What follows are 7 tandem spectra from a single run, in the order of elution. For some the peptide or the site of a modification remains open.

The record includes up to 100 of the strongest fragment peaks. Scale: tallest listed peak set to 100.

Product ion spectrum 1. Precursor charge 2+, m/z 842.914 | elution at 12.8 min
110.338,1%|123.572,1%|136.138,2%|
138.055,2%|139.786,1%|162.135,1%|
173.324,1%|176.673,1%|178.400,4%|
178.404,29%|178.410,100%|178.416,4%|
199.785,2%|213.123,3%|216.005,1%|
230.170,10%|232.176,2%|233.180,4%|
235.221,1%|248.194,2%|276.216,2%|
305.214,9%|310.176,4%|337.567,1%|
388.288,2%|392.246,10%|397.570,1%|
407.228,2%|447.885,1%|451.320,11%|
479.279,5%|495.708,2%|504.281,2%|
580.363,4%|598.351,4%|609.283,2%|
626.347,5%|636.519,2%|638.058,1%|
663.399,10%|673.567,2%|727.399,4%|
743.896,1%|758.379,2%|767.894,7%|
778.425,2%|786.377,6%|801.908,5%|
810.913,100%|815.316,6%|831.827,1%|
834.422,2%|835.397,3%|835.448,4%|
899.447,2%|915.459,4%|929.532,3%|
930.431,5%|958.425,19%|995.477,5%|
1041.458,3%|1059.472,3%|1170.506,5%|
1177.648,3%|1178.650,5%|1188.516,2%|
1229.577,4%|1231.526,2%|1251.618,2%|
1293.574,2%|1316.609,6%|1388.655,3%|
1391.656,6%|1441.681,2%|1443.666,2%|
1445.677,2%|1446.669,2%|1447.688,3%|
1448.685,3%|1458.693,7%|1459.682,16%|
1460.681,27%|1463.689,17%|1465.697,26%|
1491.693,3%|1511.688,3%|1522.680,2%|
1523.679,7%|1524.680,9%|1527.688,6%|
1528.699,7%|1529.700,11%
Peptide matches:
#1 [TMTpro]-SSFC[Carbamidomethyl]GDM[Oxidation]EK[TMTpro]	0.85
Monoisotopic mass: 1683.8093 Da | Explained intensity: 35% | Bond coverage: 7 of 8 | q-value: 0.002 | Species: Homo sapiens | Neutral mass: 1683.813 Da | Residues whose order the peaks leave open: G5-D6
What each peak is: 451.320 -> y1, 580.363 -> y2, 727.399 -> y3, 899.447 -> y5, 1059.472 -> y6, 1293.574 -> y8, 392.246 -> b1, 479.279 -> b2, 626.347 -> b3, 786.377 -> b4, 958.425 -> b6, 663.399 -> y3-CH4SO, 778.425 -> y4-CH4SO, 835.448 -> y5-CH4SO, 995.477 -> y6-CH4SO, 1041.458 -> y6-H2O, 1229.577 -> y8-CH4SO, 1170.506 -> b8-CH4SO, 598.351 -> a3, 758.379 -> a4, 930.431 -> a6, 810.913 -> precursor-CH4SO++, 305.214 -> tag ion

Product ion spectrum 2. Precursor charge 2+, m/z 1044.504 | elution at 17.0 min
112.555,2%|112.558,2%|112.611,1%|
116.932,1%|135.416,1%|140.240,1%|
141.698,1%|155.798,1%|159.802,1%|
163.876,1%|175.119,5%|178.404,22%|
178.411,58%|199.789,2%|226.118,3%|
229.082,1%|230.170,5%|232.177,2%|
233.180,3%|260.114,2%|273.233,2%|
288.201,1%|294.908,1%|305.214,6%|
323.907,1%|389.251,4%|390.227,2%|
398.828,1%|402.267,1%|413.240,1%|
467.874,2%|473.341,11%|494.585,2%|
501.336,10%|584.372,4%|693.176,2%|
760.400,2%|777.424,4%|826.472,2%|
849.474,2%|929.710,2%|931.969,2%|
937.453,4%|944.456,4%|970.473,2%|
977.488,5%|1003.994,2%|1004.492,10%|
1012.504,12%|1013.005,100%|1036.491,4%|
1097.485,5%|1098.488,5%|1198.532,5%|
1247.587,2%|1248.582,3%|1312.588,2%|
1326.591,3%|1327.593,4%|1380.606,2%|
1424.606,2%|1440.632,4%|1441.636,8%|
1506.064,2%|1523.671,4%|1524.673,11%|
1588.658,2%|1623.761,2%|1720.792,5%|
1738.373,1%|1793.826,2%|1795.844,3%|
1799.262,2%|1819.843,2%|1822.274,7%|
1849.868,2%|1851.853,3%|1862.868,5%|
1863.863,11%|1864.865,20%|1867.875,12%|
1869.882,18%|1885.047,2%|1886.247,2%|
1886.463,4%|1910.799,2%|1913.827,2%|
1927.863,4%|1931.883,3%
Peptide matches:
#1 [TMTpro]-PVM[Oxidation]NQTC[Carbamidomethyl]C[Carbamidomethyl]PQYTIR	0.90
Monoisotopic mass: 2086.9923 Da | Explained intensity: 20% | Bond coverage: 11 of 13 | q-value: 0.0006 | Species: Homo sapiens | Neutral mass: 2086.993 Da | Residues whose order the peaks leave open: P9-Y11
What each peak is: 175.119 -> y1, 288.201 -> y2, 389.251 -> y3, 777.424 -> y6, 937.453 -> y7, 1097.485 -> y8, 1198.532 -> y9, 1326.591 -> y10, 1440.632 -> y11, 402.267 -> b1, 501.336 -> b2, 760.400 -> y6-NH3, 1523.671 -> y12-CH4SO, 584.372 -> b3-CH4SO, 826.472 -> b5-CH4SO, 1247.587 -> b8-CH4SO, 473.341 -> a2, 1012.504 -> precursor-CH4SO++, 305.214 -> tag ion, 1098.488 -> y8 iso1, 1248.582 -> b8-CH4SO iso1, 1327.593 -> y10 iso1

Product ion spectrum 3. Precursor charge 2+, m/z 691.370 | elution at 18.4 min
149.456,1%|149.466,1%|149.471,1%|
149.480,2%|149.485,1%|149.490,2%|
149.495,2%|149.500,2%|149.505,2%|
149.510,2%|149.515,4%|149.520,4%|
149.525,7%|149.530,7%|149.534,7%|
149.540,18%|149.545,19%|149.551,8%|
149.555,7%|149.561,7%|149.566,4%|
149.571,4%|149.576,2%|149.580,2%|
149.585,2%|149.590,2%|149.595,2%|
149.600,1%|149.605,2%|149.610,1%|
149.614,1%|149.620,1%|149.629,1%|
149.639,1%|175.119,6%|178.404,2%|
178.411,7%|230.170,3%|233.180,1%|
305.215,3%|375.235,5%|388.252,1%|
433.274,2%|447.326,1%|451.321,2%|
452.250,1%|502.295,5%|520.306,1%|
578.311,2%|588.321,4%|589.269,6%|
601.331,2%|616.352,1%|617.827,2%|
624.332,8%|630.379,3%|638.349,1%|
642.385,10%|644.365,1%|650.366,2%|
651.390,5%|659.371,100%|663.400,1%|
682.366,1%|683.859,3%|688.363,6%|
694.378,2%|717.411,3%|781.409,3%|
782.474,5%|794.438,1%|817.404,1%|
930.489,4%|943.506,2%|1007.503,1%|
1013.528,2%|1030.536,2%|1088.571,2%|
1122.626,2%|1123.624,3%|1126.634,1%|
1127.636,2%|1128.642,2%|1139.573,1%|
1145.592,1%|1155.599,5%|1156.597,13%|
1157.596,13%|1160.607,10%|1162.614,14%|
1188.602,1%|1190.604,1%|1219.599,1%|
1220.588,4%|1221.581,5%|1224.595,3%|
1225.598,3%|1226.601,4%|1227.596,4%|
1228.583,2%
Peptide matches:
#1 [TMTpro]-M[Oxidation]LESPESLR	0.80
Neutral mass: 1380.725 Da
What each peak is: 175.119 -> y1, 375.235 -> y3, 601.331 -> y5, 688.363 -> y6, 817.404 -> y7, 930.489 -> y8, 452.250 -> b1, 694.378 -> b3, 781.409 -> b4, 1007.503 -> b6, 630.379 -> b3-CH4SO, 717.411 -> b4-CH4SO, 943.506 -> b6-CH4SO, 1030.536 -> b7-CH4SO, 659.371 -> precursor-CH4SO++, 682.366 -> precursor-H2O++, 305.215 -> tag ion

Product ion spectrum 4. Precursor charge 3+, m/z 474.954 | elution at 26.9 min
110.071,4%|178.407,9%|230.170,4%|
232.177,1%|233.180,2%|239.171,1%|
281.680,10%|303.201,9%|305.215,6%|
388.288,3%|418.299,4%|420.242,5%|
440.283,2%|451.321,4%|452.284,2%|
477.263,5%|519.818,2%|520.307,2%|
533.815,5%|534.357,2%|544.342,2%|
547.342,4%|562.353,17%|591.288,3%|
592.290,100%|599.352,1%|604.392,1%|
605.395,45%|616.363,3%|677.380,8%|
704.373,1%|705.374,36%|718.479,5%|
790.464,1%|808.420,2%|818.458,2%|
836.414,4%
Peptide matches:
#1 [TMTpro]-DGDLIAT[Dehydrated]K[TMTpro]	0.90
Monoisotopic mass: 1421.8375 Da | Explained intensity: 72% | Bond coverage: 7 of 7 | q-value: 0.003 | Species: Homo sapiens | Neutral mass: 1421.840 Da | Residues whose order the peaks leave open: none
What each peak is: 451.321 -> y1, 534.357 -> y2, 605.395 -> y3, 303.201 -> y3++, 718.479 -> y4, 420.242 -> b1, 477.263 -> b2, 592.290 -> b3, 705.374 -> b4, 818.458 -> b5, 677.380 -> a4, 790.464 -> a5, 305.215 -> tag ion

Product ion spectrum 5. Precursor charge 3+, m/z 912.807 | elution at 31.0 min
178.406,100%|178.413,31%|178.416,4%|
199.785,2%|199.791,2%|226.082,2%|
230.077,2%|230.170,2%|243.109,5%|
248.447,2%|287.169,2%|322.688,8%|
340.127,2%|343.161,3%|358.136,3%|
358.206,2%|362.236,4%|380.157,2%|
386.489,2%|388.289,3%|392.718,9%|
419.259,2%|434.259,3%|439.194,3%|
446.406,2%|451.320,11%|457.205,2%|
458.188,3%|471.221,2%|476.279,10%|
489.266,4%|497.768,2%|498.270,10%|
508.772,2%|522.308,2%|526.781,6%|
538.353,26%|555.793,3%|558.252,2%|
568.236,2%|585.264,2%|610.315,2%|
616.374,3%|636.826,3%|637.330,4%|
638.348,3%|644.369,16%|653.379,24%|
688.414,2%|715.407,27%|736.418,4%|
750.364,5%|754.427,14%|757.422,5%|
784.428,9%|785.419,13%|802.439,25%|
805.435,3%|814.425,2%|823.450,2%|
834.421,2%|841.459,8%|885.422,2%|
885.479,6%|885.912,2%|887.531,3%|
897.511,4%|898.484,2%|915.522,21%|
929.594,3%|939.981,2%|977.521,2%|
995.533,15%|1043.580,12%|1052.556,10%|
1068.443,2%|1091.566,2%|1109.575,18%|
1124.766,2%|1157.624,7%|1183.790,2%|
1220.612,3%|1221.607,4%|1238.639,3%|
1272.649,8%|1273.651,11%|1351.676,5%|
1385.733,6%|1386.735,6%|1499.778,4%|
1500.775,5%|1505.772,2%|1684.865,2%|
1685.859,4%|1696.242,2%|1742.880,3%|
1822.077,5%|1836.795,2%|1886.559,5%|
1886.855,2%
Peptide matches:
#1 [TMTpro]-GGGPAASLQNDLNQGGPGSTN[Deamidated]SK[TMTpro]	0.99
Monoisotopic mass: 2735.3971 Da | Explained intensity: 57% | Bond coverage: 21 of 22 | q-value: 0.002 | Species: Homo sapiens | Neutral mass: 2735.399 Da | Residues whose order the peaks leave open: P4-A5
What each peak is: 451.320 -> y1, 538.353 -> y2, 653.379 -> y3, 754.427 -> y4, 841.459 -> y5, 898.484 -> y6, 995.533 -> y7, 498.270 -> y7++, 1052.556 -> y8, 526.781 -> y8++, 1109.575 -> y9, 1351.676 -> y11, 362.236 -> b1, 419.259 -> b2, 476.279 -> b3, 644.369 -> b5, 715.407 -> b6, 802.439 -> b7, 915.522 -> b8, 1043.580 -> b9, 1157.624 -> b10, 1272.649 -> b11, 1385.733 -> b12, 1499.778 -> b13, 1684.865 -> b15, 736.418 -> y4-H2O, 823.450 -> y5-H2O, 977.521 -> y7-H2O, 489.266 -> y7-H2O++, 1091.566 -> y9-H2O, 1220.612 -> y10-NH3, 610.315 -> y10-H2O++, 784.428 -> b7-H2O, 897.511 -> b8-H2O, 616.374 -> a5, 887.531 -> a8, 230.077 -> internal ND, 243.109 -> internal QN, 343.161 -> internal NDL, 358.136 -> internal QND, 457.205 -> internal NDLN, 458.188 -> internal PGSTN[Deamidated], 471.221 -> internal LQND, 1221.607 -> y10-NH3 iso1, 1273.651 -> b11 iso1, 1386.735 -> b12 iso1, 1500.775 -> b13 iso1, 1685.859 -> b15 iso1

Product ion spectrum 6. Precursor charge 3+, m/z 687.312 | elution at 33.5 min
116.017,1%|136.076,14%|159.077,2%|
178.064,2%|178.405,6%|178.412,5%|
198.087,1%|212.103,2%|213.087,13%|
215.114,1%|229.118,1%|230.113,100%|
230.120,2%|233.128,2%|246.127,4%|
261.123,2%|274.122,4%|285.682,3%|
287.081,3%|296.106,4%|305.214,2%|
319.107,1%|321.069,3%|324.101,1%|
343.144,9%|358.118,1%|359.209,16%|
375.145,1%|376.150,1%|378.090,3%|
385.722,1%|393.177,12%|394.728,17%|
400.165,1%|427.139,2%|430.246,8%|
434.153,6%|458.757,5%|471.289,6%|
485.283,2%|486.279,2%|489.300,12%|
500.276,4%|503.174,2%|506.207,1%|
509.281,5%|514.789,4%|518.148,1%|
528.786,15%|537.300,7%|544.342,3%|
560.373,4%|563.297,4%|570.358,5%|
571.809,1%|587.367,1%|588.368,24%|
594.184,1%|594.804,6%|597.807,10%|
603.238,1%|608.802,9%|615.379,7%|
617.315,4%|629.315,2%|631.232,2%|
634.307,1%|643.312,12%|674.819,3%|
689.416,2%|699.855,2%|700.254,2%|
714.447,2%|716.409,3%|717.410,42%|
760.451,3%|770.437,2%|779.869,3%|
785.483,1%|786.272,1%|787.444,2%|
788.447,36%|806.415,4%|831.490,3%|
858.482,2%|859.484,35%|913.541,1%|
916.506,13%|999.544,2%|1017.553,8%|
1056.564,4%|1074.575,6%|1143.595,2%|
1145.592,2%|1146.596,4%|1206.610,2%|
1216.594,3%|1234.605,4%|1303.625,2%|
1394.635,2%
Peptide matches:
#1 [TMTpro]-PSVEAAGTGC[Carbamidomethyl]C[Carbamidomethyl]LC[Carbamidomethyl]YPN	0.99
Monoisotopic mass: 2058.9134 Da | Explained intensity: 63% | Bond coverage: 12 of 15 | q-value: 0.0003 | Species: Homo sapiens | Neutral mass: 2058.914 Da | Residues whose order the peaks leave open: P1-S2, L12-C13, P15-N16
What each peak is: 230.113 -> y2, 393.177 -> y3, 489.300 -> b2, 588.368 -> b3, 717.410 -> b4, 788.447 -> b5, 859.484 -> b6, 916.506 -> b7, 1017.553 -> b8, 1074.575 -> b9, 1234.605 -> b10, 1394.635 -> b11, 212.103 -> y2-H2O, 213.087 -> y2-NH3, 376.150 -> y3-NH3, 471.289 -> b2-H2O, 570.358 -> b3-H2O, 770.437 -> b5-H2O, 999.544 -> b8-H2O, 1056.564 -> b9-H2O, 1216.594 -> b10-H2O, 560.373 -> a3, 689.416 -> a4, 760.451 -> a5, 831.490 -> a6, 1206.610 -> a10, 159.077 -> internal GT, 229.118 -> internal VE, 233.128 -> internal YP-CO, 246.127 -> internal C[Carbamidomethyl]L-CO, 261.123 -> internal YP, 274.122 -> internal C[Carbamidomethyl]L, 296.106 -> internal C[Carbamidomethyl]Y-CO, 319.107 -> internal TGC[Carbamidomethyl], 321.069 -> internal C[Carbamidomethyl]C[Carbamidomethyl], 324.101 -> internal C[Carbamidomethyl]Y, 378.090 -> internal GC[Carbamidomethyl]C[Carbamidomethyl], 434.153 -> internal C[Carbamidomethyl]C[Carbamidomethyl]L, 594.184 -> internal C[Carbamidomethyl]C[Carbamidomethyl]LC[Carbamidomethyl], 136.076 -> Y immonium, 305.214 -> tag ion

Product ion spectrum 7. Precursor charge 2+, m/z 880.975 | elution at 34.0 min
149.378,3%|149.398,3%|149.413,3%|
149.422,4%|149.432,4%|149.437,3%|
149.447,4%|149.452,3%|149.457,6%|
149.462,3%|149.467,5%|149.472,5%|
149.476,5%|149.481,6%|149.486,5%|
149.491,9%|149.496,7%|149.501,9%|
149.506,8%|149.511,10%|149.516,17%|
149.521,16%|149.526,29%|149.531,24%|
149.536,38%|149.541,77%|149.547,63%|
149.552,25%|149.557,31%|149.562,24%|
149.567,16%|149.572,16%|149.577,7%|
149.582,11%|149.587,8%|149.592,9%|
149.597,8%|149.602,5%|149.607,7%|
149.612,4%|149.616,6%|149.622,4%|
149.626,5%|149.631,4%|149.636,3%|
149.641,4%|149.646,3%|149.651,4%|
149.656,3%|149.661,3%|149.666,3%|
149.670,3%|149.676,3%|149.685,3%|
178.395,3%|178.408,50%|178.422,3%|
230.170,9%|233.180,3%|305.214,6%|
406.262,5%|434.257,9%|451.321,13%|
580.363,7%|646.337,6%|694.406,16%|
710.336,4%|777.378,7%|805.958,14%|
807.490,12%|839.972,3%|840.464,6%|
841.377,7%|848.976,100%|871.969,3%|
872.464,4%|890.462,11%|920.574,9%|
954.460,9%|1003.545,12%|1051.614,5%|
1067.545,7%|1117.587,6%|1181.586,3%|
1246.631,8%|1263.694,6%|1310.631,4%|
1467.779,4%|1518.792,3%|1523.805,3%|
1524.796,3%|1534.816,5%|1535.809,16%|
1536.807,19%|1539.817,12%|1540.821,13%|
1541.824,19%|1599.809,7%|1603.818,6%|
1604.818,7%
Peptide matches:
#1 [TMTpro]-EM[Oxidation]EMLLNEK[TMTpro]	0.90
Monoisotopic mass: 1759.9345 Da | Explained intensity: 26% | Bond coverage: 7 of 8 | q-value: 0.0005 | Species: Homo sapiens | Neutral mass: 1759.935 Da | Residues whose order the peaks leave open: M2-E3
What each peak is: 451.321 -> y1, 580.363 -> y2, 694.406 -> y3, 807.490 -> y4, 920.574 -> y5, 1051.614 -> y6, 434.257 -> b1, 710.336 -> b3, 841.377 -> b4, 954.460 -> b5, 1067.545 -> b6, 1181.586 -> b7, 1310.631 -> b8, 1263.694 -> y8-CH4SO, 646.337 -> b3-CH4SO, 777.378 -> b4-CH4SO, 890.462 -> b5-CH4SO, 1003.545 -> b6-CH4SO, 1117.587 -> b7-CH4SO, 1246.631 -> b8-CH4SO, 406.262 -> a1, 848.976 -> precursor-CH4SO++, 871.969 -> precursor-H2O++, 872.464 -> precursor-NH3++, 305.214 -> tag ion

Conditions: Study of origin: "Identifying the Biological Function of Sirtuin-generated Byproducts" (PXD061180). Organism of origin: Homo sapiens. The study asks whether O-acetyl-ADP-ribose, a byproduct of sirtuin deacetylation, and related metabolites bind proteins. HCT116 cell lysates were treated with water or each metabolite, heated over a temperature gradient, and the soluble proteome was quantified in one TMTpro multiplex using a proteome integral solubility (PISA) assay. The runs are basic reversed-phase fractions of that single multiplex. Recorded for this sample: strain: HCT116; material: cell lysate; extract: soluble fraction after 48-58 °C heat gradient; multiplexed treatments: water control, O-acetyl-ADP-ribose, ADP-ribose, nicotinamide, NAD, AMP (1 mM each). The protease used was trypsin. MS/MS on Orbitrap Fusion Lumos, fragmentation by HCD.